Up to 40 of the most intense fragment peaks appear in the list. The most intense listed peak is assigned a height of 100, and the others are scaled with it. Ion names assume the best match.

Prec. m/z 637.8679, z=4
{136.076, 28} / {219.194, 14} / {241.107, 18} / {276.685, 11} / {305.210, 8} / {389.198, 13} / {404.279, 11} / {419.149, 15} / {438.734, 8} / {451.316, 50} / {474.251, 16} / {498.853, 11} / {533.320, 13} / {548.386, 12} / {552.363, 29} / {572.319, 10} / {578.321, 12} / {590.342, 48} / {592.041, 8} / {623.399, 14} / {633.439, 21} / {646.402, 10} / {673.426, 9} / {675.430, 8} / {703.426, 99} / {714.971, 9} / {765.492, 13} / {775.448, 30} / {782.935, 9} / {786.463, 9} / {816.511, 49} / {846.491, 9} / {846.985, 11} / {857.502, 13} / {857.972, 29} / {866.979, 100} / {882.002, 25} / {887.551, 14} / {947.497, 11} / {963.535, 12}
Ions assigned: y1 (451.32), y2 (552.36), y2^2+ (276.69), y3 (623.40), y4 (786.46), y5 (857.50), y12^2+ (782.94), y14^2+ (866.98), y14^3+ (578.32), b1 (404.28), b2 (533.32), b3 (590.34), b4 (703.43), b5 (816.51), b15^2+ (882.00), b16^2+ (963.54), y14-H2O^2+ (857.97), a4 (675.43), immonium Y (136.08), whole tag (305.21)
Peptide: (itraq8)-VEGIIPALESAHAVAYATK(itraq8)
Conf.: almost certain
Modified residues: an iTRAQ 8-plex tag on the N-terminus and an iTRAQ 8-plex tag on K19; Chemical formula: C102[13C]14H190N28[15N]2O33; Mass error: -3.8 ppm; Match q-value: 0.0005; Protein match: tryptophan synthase (TRPB, B7G4U3); Residues: 335-353; Species: Phaeodactylum tricornutum; Residues the ladder does not order: P6-A7, L8-V14

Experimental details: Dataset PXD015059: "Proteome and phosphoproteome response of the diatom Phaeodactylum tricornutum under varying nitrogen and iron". This sample is of Phaeodactylum tricornutum origin. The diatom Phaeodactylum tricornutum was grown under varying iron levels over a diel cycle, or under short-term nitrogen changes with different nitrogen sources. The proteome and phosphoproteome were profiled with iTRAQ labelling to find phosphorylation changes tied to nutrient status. Experimental condition: material: cells. The digesting enzyme was trypsin. Mass spectrometer used: LTQ Orbitrap Velos.